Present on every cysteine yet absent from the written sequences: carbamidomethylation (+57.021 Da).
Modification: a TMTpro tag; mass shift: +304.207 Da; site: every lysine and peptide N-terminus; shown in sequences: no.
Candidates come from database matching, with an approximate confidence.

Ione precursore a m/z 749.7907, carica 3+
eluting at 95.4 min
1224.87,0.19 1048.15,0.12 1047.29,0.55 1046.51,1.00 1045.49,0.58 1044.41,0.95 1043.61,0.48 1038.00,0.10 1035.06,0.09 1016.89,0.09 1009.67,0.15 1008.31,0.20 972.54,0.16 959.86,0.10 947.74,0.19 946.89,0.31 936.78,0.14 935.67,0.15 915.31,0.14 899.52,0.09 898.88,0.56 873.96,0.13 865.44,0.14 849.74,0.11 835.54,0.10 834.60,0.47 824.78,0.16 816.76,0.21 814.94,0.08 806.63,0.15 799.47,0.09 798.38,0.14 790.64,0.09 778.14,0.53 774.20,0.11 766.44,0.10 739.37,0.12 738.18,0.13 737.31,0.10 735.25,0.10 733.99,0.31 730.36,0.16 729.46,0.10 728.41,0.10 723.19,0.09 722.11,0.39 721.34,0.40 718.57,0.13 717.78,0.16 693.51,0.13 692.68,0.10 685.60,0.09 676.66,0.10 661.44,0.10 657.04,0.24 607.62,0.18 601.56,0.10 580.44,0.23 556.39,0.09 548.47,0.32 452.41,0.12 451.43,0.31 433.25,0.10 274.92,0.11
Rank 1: FAEEKVELLEK [very strong]
PTMs: only the fixed ones; Molecular formula: C85[13C]21H174N16[15N]6O29; Intensity explained: 29%; Backbone bonds with an ion: 8 of 10; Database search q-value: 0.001; From protein: Nuclear GTPase SLIP-GC (NUGGC, Q68CJ6); Location: 494-504; Observed mass: 2246.350 Da
Fragment matches: 898.88 y_10++ or b_10++, 778.14 b_8++, 834.60 b_9++, 721.34 b_7++, 733.99 y_7++, 451.43 y_1, 657.04 b_6++, 580.44 y_2, 607.62 b_5++, 935.67 y_5, 806.63 y_4, 798.38 y_8++, 693.51 y_3, 433.25 y_1-H2O

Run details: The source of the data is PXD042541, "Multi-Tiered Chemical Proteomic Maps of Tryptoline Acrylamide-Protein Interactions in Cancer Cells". Sample species: Homo sapiens. Sample conditions: strain: Ramos; material: cells. Digested with trypsin. Fragment ions were generated by CID. Low-resolution MS/MS; allow 0.5 m/z on fragment masses.